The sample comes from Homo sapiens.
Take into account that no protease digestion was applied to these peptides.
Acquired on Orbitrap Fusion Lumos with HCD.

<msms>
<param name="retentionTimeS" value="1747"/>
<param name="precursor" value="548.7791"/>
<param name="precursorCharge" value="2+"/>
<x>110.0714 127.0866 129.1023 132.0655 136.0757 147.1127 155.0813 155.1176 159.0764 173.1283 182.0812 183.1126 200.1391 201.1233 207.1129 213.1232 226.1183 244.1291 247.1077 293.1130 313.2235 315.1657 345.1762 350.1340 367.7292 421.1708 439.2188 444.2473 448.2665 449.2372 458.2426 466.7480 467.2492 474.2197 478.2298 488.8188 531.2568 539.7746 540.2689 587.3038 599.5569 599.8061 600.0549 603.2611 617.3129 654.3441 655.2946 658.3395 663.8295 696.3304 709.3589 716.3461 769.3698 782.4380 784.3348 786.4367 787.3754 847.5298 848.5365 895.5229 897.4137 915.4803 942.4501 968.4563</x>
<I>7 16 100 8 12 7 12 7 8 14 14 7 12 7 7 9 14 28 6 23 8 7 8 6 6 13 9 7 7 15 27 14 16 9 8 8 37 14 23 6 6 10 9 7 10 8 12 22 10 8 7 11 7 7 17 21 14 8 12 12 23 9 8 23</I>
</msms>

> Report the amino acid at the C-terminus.
Residue: tyrosine (Y).

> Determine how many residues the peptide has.
The peptide is 9 residues long.

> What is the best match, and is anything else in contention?
  KAIETDKEY (99%)

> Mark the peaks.
182.0812 y1+ | 439.2188 y3+ | 655.2946 y5+ | 784.3348 y6+ | 897.4137 y7+ | 968.4563 y8+ | 200.1391 b2+ | 313.2235 b3+ | 658.3395 b6+ | 786.4367 b7+ | 915.4803 b8+ | 458.2426 b8++ | 293.1130 y2-H2O+ | 183.1126 b2-NH3+ | 213.1232 b4-NH3++ | 449.2372 b8-H2O++ | 539.7746 prec-H2O++ | 540.2689 prec-NH3++ | 345.1762 internal TDK | 474.2197 internal ETDK | 136.0757 imm Y

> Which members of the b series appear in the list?
b2, b3, b6, b7 and b8.